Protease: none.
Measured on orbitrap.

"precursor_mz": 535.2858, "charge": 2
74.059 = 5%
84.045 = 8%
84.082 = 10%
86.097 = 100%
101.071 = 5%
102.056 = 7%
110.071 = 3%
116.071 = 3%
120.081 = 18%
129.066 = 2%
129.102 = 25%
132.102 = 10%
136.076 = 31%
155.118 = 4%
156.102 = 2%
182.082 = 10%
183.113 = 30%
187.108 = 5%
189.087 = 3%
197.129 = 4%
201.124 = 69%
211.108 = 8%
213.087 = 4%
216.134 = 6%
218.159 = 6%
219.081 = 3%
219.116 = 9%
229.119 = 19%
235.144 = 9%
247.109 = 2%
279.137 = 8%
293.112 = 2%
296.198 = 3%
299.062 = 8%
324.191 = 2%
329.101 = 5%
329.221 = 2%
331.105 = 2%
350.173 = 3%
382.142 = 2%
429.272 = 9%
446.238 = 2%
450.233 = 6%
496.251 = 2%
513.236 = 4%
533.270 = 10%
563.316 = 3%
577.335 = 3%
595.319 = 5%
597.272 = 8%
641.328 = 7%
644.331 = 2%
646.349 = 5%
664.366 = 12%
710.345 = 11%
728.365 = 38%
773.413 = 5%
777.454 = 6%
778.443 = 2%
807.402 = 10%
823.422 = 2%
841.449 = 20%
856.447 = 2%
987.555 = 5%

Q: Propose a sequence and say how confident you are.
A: EVISKYAM(ox)L - 99%

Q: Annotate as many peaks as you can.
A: 84.05 Imm-E-18; 84.08 Imm-K-17; 86.10 Imm-L/I; 102.06 a1; 132.10 y1; 136.08 Imm-Y; 201.12 a2; 211.11 b2-18; 216.13 SK internal; 219.08 AM(ox) internal; 229.12 b2; 279.14 y2; 324.19 b3-18; 329.22 ISK internal; 350.17 y3; 382.14 YAM(ox) internal; 450.23 SKYA internal; 513.24 y4; 577.34 y5-64; 641.33 y5; 664.37 y6-64; 710.35 y6-18; 728.37 y6; 773.41 b7-18; 777.45 y7-64; 841.45 y7

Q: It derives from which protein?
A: Death domain-associated protein 6 (DAXX, Q9UER7), residues 374 to 382.